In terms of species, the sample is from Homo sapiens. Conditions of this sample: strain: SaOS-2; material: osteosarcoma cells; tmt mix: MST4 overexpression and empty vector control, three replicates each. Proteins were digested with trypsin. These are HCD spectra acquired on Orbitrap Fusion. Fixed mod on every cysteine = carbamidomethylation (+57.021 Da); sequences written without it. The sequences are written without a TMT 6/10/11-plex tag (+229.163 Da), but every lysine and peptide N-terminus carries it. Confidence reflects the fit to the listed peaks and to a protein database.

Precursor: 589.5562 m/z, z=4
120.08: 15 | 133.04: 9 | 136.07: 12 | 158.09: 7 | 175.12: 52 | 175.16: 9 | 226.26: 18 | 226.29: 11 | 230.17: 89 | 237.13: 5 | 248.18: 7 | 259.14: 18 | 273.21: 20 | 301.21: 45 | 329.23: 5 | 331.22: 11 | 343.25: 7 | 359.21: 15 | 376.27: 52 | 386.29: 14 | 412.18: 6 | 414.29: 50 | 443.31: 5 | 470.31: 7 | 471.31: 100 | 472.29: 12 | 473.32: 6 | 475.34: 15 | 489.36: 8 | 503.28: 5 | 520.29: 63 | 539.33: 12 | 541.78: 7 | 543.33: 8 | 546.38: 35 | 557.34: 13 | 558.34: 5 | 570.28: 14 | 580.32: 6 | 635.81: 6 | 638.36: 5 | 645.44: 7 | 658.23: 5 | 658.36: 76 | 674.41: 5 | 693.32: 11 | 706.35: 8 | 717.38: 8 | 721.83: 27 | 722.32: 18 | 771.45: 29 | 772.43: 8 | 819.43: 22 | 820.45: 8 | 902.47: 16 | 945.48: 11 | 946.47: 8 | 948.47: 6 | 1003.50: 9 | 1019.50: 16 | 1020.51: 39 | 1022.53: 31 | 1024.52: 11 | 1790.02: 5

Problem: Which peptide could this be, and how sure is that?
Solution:
1. VVECIDHGMDGMHVAVK 0.99

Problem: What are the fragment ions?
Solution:
230.17  tag ion
376.27  y1
546.38  y3
721.83  b11++
475.34  y2
570.28  b8++
557.34  b3
539.33  b3-H2O
693.32  b10++
945.48  b6
133.04  Imm-C(cam)
717.38  b4
541.78  b7++
645.44  y4
635.81  b9++
329.23  b1

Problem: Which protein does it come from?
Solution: Dual specificity protein kinase CLK4 (CLK4, Q9HAZ1), residues 173 to 189.

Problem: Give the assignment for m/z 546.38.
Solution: m/z 546.38 corresponds to y3, i.e. the last 3 residues (AVK), charge 1+.